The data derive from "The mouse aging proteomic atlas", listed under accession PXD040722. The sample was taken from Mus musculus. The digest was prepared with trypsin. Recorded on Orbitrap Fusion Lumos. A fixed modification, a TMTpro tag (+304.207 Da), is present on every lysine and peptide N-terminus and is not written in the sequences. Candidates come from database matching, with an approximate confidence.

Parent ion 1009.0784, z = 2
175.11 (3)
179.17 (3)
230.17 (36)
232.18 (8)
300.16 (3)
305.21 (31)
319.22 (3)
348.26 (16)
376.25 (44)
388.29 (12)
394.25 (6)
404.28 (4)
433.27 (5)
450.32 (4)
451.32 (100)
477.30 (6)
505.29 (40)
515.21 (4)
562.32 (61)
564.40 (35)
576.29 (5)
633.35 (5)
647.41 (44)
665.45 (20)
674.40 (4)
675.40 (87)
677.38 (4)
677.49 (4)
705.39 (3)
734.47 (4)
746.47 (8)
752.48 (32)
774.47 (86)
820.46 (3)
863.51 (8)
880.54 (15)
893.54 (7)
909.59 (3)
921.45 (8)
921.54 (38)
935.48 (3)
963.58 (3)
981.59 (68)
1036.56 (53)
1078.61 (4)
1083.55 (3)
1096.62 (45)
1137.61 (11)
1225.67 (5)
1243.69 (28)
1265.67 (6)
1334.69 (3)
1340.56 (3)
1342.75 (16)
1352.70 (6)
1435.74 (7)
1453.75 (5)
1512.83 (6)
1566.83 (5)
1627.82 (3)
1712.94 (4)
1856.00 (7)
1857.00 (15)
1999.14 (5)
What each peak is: y1 +K 451.32; y2 +I 564.40; y3 +T 665.45; y4 +S 752.48; y5 +Q 880.54; y6 +T 981.59; y7 +N(+0.98) 1096.62; y8 +F 1243.69; y9 +V 1342.75; b1 +A 376.25; b2 +E 505.29; b3 +G 562.32; b4 +I 675.40; b5 +V 774.47; b6 +F 921.54; b7 +N(+0.98) 1036.56; b8 +T 1137.61; b9 +Q 1265.67; b10 +S 1352.70; b11 +T 1453.75; b12 +I 1566.83; y4-H2O 734.47; y5-NH3 863.51; y6-H2O 963.58; y7-H2O 1078.61; y8-H2O 1225.67; b10-H2O 1334.69; b11-H2O 1435.74; a1 348.26; a2 477.30; a4 647.41; a5 746.47; a6 893.54; EGI internal 300.16; intact tag 305.21
Possible peptides:
#1 AEGIVFN(+0.98)TQSTIK - 0.99
Modified residues: deamidation on N7
Error: +1.7 ppm
Matched intensity: 84%
Cleavages seen: 12 of 12
Taxon: Mus musculus
Observed mass: 2016.142 Da
Stretches of unproven order: none